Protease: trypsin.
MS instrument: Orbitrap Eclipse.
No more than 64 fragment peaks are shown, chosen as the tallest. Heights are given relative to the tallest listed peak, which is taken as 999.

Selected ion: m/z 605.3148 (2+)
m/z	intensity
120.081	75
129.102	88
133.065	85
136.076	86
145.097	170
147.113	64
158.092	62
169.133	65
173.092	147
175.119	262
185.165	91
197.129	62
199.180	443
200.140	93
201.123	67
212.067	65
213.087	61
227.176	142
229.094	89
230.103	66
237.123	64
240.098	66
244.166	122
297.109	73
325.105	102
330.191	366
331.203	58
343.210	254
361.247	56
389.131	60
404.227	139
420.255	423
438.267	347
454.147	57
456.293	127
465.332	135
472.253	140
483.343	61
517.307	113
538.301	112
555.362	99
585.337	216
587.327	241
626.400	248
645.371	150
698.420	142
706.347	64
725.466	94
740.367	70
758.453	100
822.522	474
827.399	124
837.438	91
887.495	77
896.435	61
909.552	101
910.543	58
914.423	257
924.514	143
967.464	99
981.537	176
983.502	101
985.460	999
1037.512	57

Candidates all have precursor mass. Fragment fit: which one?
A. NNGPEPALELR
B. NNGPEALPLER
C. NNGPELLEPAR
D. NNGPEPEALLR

C: NNGPELLEPAR.

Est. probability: 99%
Ion assignments:
y1 175.119
y3 343.210
y4 472.253
y5 585.337
y6 698.420
y8 924.514
y9 981.537
b2 229.094
y1-17 158.092
b2-17 212.067